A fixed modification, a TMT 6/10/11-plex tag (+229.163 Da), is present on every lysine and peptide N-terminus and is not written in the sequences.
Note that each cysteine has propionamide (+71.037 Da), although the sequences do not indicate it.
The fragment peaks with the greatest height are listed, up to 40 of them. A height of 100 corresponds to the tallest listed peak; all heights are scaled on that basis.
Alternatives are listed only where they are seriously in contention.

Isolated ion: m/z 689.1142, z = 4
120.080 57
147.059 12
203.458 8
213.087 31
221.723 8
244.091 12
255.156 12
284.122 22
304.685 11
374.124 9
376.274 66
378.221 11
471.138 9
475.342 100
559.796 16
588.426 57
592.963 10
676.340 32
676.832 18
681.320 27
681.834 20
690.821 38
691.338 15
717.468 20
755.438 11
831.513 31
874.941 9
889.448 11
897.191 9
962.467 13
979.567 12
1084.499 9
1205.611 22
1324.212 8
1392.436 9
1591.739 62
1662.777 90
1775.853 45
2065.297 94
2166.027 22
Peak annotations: y1 376.274; y2 475.342; y3 588.426; y4 717.468; y5 831.513; b3 2+ 255.156; b4 2+ 304.685; b5 755.438; b5 2+ 378.221; b8 2+ 559.796; b9 1205.611; b12 1591.739; b13 1662.777; b14 1775.853; b17 2166.027; b10-H2O 2+ 681.320; PD internal 213.087; NE internal 244.091; PDA internal 284.122; immonium F 120.080
Candidate: AAHVFFTDSCPDALFNELVK
Reliability: 0.99
Elemental formula: C121[13C]8H195N27[15N]2O35S; Intensity explained: 67%; Backbone bonds with an ion: 13 of 19; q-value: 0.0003; Protein: Syntaxin-binding protein 1 (Stxbp1, O08599); Taxon: Mus musculus; Stretches of unproven order: A1-H3, F6-D8, C10-D12

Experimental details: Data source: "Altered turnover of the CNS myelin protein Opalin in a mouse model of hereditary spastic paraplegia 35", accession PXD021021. organism=Mus musculus. Sample conditions: material: brain myelin; mixed conditions: wild type and FA2H knockout at 6, 13 and 17 months. Proteins were cut into peptides with trypsin. Acquisition was done on LTQ Orbitrap Velos. These are deconvoluted peaks, so an ion of higher charge, the precursor included, can appear at its 1+ m/z.